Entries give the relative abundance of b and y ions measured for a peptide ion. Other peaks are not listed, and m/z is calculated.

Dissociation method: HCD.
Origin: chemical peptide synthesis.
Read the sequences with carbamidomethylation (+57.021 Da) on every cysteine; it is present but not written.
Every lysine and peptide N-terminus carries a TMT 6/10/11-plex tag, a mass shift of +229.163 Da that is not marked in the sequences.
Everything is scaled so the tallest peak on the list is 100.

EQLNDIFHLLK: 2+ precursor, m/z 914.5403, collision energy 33
  (359.213,39%) b1
  (376.276,92%) y1
  (487.271,38%) b2
  (489.360,74%) y2
  (600.355,28%) b3
  (602.444,50%) y3
  (613.822,30%) b8^2
  (614.866,1%) y8^2
  (670.364,21%) b9^2
  (671.408,2%) y9^2
  (714.398,14%) b4
  (726.906,12%) b10^2
  (735.438,7%) y10^2
  (739.503,50%) y4
  (829.425,100%) b5
  (886.571,40%) y5
  (942.509,37%) b6
  (999.655,39%) y6
  (1089.578,36%) b7
  (1114.682,9%) y7
  (1226.637,28%) b8
  (1228.725,13%) y8
  (1339.721,20%) b9
  (1341.809,8%) y9
  (1452.805,14%) b10
  (1469.868,7%) y10

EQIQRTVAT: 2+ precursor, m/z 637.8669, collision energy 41
  (120.066,10%) y1
  (191.103,9%) y2
  (359.213,41%) b1
  (442.761,36%) b5^2
  (487.271,100%) b2
  (493.285,22%) b6^2
  (542.819,29%) b7^2
  (547.320,11%) y5
  (578.338,19%) b8^2
  (600.355,93%) b3
  (675.378,11%) y6
  (728.414,56%) b4
  (788.462,11%) y7
  (884.515,2%) b5
  (916.521,28%) y8
  (1084.631,3%) b7

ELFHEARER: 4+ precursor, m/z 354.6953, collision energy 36
  (175.119,17%) y1
  (266.154,13%) y4^2
  (266.472,7%) y6^3
  (304.162,7%) y2
  (330.675,15%) y5^2
  (359.213,100%) b1
  (399.204,24%) y6^2
  (443.237,5%) b5^2
  (472.297,30%) b2
  (472.738,5%) y7^2
  (529.281,1%) y8^2
  (531.300,3%) y4
  (619.365,6%) b3
  (660.342,4%) y5

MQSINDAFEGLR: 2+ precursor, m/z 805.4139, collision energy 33
  (175.119,31%) y1
  (288.203,2%) y2
  (345.224,47%) y3
  (361.211,39%) b1
  (474.267,5%) y4
  (489.269,25%) b2
  (576.301,17%) b3
  (621.336,5%) y5
  (689.385,16%) b4
  (692.373,100%) y6
  (803.428,8%) b5
  (807.400,6%) y7
  (918.455,71%) b6
  (921.442,12%) y8
  (989.492,21%) b7
  (1034.526,7%) y9
  (1121.559,14%) y10
  (1136.561,11%) b8
  (1249.617,16%) y11
  (1265.603,13%) b9
  (1322.625,6%) b10
  (1435.709,6%) b11

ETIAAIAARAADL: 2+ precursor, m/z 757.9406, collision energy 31
  (359.213,16%) b1
  (460.260,5%) b2
  (563.843,11%) b9^2
  (573.345,5%) b3
  (634.880,5%) b11^2
  (644.382,11%) b4
  (692.393,100%) b12^2
  (715.419,11%) b5
  (828.503,5%) b6
  (942.537,5%) y10

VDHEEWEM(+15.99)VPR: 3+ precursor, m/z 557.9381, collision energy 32
  (175.119,7%) y1
  (272.172,29%) y2
  (291.166,69%) b3^2
  (329.239,4%) b1
  (355.687,87%) b4^2
  (371.240,13%) y3
  (417.202,4%) y6^2
  (420.208,100%) b5^2
  (444.266,69%) b2
  (513.248,20%) b6^2
  (518.276,23%) y4
  (577.769,26%) b7^2
  (581.324,59%) b3
  (614.774,2%) y9^2
  (647.318,33%) y5
  (651.287,12%) b8^2
  (700.821,1%) b9^2
  (710.367,15%) b4
  (749.348,1%) b10^2
  (833.397,36%) y6
  (839.410,27%) b5
  (962.440,20%) y7
  (1025.489,3%) b6
  (1091.483,5%) y8
  (1154.532,1%) b7

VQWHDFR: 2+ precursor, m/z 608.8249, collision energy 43
  (175.119,32%) y1
  (322.187,100%) y2
  (329.239,25%) b1
  (390.721,2%) b4^2
  (437.214,3%) y3
  (448.235,7%) b5^2
  (457.297,38%) b2
  (574.273,2%) y4
  (643.377,9%) b3
  (760.353,2%) y5
  (780.435,1%) b4
  (888.411,2%) y6
  (895.462,5%) b5

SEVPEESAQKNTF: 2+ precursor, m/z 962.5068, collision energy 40
  (317.202,19%) b1
  (446.245,100%) b2
  (545.313,31%) b3
  (738.435,10%) y4
  (771.409,6%) b5
  (772.422,5%) b10^2
  (866.493,8%) y5
  (900.451,7%) b6
  (987.483,7%) b7
  (1024.562,6%) y7
  (1058.520,3%) b8
  (1153.605,4%) y8
  (1186.579,6%) b9
  (1282.648,3%) y9
  (1379.700,15%) y10

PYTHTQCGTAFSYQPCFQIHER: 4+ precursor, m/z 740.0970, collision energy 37
  (175.119,100%) y1
  (304.162,19%) y2
  (364.700,30%) b4^2
  (415.224,35%) b5^2
  (441.220,47%) y3
  (479.253,60%) b6^2
  (490.286,28%) b2
  (554.305,30%) y4
  (559.269,47%) b7^2
  (587.779,47%) b8^2
  (591.334,58%) b3
  (638.303,67%) b9^2
  (673.822,58%) b10^2
  (682.363,37%) y5
  (728.393,56%) b4
  (829.432,72%) y6
  (957.499,26%) b6
  (989.462,33%) y7
  (1086.515,98%) y8

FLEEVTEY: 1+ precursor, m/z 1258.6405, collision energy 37
  (377.239,60%) b1
  (490.323,34%) b2
  (619.365,71%) b3
  (748.408,100%) b4
  (847.476,21%) b5
  (948.524,9%) b6
  (1077.567,3%) b7

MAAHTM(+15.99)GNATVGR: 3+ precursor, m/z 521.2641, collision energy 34
  (175.119,11%) y1
  (232.140,6%) y2
  (320.676,58%) b4^2
  (331.209,8%) y3
  (361.211,4%) b1
  (371.199,47%) b5^2
  (411.200,4%) y8^2
  (432.248,26%) b2
  (444.717,14%) b6^2
  (461.724,13%) y9^2
  (473.228,6%) b7^2
  (503.294,100%) y5
  (530.254,17%) y10^2
  (565.772,8%) y11^2
  (601.291,2%) y12^2
  (616.292,5%) b10^2
  (617.337,14%) y6
  (640.344,30%) b4
  (665.826,1%) b11^2
  (674.358,60%) y7
  (694.337,3%) b12^2
  (741.392,2%) b5
  (821.393,14%) y8
  (922.441,9%) y9

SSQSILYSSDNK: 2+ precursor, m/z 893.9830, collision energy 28
  (317.202,16%) b1
  (376.276,15%) y1
  (404.234,12%) b2
  (490.319,100%) y2
  (532.293,24%) b3
  (605.346,9%) y3
  (619.325,24%) b4
  (692.378,17%) y4
  (732.409,47%) b5
  (779.410,43%) y5
  (845.493,42%) b6
  (942.473,46%) y6
  (1008.556,31%) b7
  (1055.557,38%) y7
  (1095.588,11%) b8
  (1168.641,11%) y8
  (1182.620,4%) b9
  (1255.673,15%) y9
  (1297.647,51%) b10
  (1383.732,5%) y10
  (1411.690,4%) b11
  (1470.764,8%) y11

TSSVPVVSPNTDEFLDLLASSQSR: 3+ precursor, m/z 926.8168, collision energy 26
  (175.119,6%) y1
  (262.151,12%) y2
  (390.210,12%) y3
  (477.242,29%) y4
  (564.274,59%) y5
  (604.350,82%) b4
  (635.311,71%) y6
  (748.395,29%) y7
  (800.472,47%) b6
  (861.479,18%) y8
  (896.939,35%) y16^2
  (899.540,100%) b7
  (940.455,12%) y17^2
  (976.506,35%) y9
  (986.572,88%) b8
  (1089.590,24%) y10
  (1236.658,18%) y11
  (1365.701,6%) y12
  (1480.728,6%) y13
  (1792.871,6%) y16